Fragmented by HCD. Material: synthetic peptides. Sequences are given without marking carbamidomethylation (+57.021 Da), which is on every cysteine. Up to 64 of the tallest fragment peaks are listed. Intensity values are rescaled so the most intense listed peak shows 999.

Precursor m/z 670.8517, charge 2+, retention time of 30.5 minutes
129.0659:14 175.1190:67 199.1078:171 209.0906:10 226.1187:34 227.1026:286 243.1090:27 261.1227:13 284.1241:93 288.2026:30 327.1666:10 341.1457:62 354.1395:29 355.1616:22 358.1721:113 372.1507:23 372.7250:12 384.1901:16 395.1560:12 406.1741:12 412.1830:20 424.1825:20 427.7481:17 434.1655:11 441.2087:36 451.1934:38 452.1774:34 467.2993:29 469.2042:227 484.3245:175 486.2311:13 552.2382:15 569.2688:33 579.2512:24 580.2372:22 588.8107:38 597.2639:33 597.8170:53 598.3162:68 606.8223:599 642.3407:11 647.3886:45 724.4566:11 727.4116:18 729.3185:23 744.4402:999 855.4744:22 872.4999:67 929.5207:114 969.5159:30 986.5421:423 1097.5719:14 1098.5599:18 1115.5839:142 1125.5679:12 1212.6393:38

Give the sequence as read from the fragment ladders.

The precursor's neutral mass is 1339.689 Da, given m/z 670.8517 and charge 2+.

y ions read from the C-terminal end; the starting point is water plus a proton (19.018):
y1 175.1190: +156.1012 = R
y2 288.2026: +113.0836 = L/I
y4 484.3245: +196.1219 = a gap, perhaps P + V
y5 647.3886: +163.0641 = Y
y6 744.4402: +97.0516 = P
y7 872.4999: +128.0597 = Q
y8 929.5207: +57.0208 = G
y9 986.5421: +57.0214 = G
y10 1115.5839: +129.0418 = E
y11 1212.6393: +97.0554 = P
Subtract the last y ion from the whole peptide (MH+): 128.06 = a gap, perhaps Q, or A + G

From a start of one proton (1.007), the b ions read from the N-terminal end:
b ion 129.0659: +128.0586 = a gap, perhaps Q, or A + G
b ion 226.1187: +97.0528 = P
b ion 355.1616: +129.0429 = E
b ion 412.1830: +57.0214 = G
b ion 469.2042: +57.0212 = G
b ion 597.2639: +128.0597 = Q

Result: <128.0586>PEGGQPY<196.1219>LR, incomplete where a mass is shown. I and L are not distinguished.

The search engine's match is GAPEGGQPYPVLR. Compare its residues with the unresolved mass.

128.0586: GA, 128.059 by calculation
196.1219: PV, 196.121 by calculation
The whole peptide comes to 1339.688 Da, against 1339.689 measured.

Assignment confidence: 99%
Explained peaks: [(744.4402, "y6"), (606.8223, "y11 2+"), (986.5421, "y9"), (227.1026, "int. PE"), (469.2042, "b6"), (484.3245, "y4"), (199.1078, "int. PE-CO"), (1115.5839, "y10"), (929.5207, "y8"), (284.1241, "int. PEG"), (598.3162, "y11-H2O 2+ isotope"), (175.1190, "y1"), (872.4999, "y7"), (341.1457, "int. PEGG"), (597.8170, "y11-H2O 2+"), (647.3886, "y5"), (451.1934, "b6-H2O"), (1212.6393, "y11"), (441.2087, "a6"), (226.1187, "b3"), (597.2639, "b7"), (569.2688, "a7"), (969.5159, "y9-NH3"), (288.2026, "y2"), (467.2993, "y4-NH3"), (243.1090, "int. GGQ"), (579.2512, "b7-H2O"), (372.1507, "int. EGGQ"), (580.2372, "b7-NH3"), (355.1616, "b4"), (855.4744, "y7-NH3"), (412.1830, "b5"), (727.4116, "y6-NH3"), (1098.5599, "y10-NH3"), (384.1901, "a5"), (1097.5719, "y10-H2O"), (129.0659, "b2"), (486.2311, "int. QPYP"), (261.1227, "int. PY"), (372.7250, "y6 2+"), (642.3407, "y12 2+"), (327.1666, "a4"), (209.0906, "int. PE-H2O")]